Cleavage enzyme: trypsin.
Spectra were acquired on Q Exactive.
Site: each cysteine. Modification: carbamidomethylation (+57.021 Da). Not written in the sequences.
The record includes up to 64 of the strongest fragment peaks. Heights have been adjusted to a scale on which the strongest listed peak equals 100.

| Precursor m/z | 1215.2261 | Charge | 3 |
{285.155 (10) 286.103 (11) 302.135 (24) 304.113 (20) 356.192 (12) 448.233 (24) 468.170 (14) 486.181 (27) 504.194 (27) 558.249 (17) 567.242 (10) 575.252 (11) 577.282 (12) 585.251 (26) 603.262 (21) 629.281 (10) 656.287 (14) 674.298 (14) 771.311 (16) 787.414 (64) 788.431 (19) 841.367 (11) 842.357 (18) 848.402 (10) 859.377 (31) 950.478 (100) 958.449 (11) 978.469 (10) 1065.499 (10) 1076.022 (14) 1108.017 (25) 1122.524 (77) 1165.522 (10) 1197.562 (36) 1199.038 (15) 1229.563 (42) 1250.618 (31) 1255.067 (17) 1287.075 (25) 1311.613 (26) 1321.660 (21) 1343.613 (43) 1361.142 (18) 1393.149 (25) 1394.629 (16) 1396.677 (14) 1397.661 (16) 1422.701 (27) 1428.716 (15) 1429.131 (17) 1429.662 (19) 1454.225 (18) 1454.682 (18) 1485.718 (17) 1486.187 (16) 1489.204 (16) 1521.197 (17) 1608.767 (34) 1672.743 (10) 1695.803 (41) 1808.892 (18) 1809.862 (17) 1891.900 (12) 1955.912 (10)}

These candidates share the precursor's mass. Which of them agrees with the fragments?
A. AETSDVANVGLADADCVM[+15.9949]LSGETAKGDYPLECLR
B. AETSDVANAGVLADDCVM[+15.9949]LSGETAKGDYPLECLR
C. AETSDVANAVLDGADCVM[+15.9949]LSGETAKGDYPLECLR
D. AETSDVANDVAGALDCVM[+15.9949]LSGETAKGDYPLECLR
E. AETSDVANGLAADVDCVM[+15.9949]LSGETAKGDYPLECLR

AETSDVANAVLDGADCVM[+15.9949]LSGETAKGDYPLECLR, candidate C. The b and y ions that match come to 24 for A, 26 for B, 30 for C, 24 for D and 26 for E.

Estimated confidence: 0.99
Ion assignments:
| m/z | ion |
|---|---|
| 285.155 | int VAN |
| 286.103 | int TSD-H2O |
| 302.135 | b3 |
| 304.113 | int TSD |
| 356.192 | int VANA |
| 448.233 | y3 |
| 486.181 | b5-H2O |
| 504.194 | b5 |
| 577.282 | y4 |
| 585.251 | b6-H2O |
| 603.262 | b6 |
| 656.287 | b7-H2O |
| 674.298 | b7 |
| 771.311 | b8-NH3 |
| 787.414 | y6 |
| 841.367 | b9-H2O |
| 842.357 | b9-NH3 |
| 848.402 | y15++ |
| 859.377 | b9 |
| 950.478 | y7 |
| 958.449 | b10 |
| 978.469 | y17++ |
| 1065.499 | y8 |
| 1076.022 | y19-CH4SO++ |
| 1108.017 | y19++ |
| 1122.524 | y9 |
| 1165.522 | y20++ |
| 1197.562 | y22-CH4SO++ |
| 1229.563 | y22++ |
| 1250.618 | y10 |
| 1255.067 | y23-CH4SO++ |
| 1287.075 | y23++ |
| 1311.613 | y24-CH4SO++ |
| 1321.660 | y11 |
| 1343.613 | y24++ |
| 1361.142 | y25-CH4SO++ |
| 1393.149 | y25++ |
| 1422.701 | y12 |
| 1429.131 | b28++ |
| 1429.662 | b15 |
| 1489.204 | y28-CH4SO++ |
| 1521.197 | y28++ |
| 1608.767 | y14 |
| 1695.803 | y15 |
| 1808.892 | y16 |
| 1955.912 | y17 |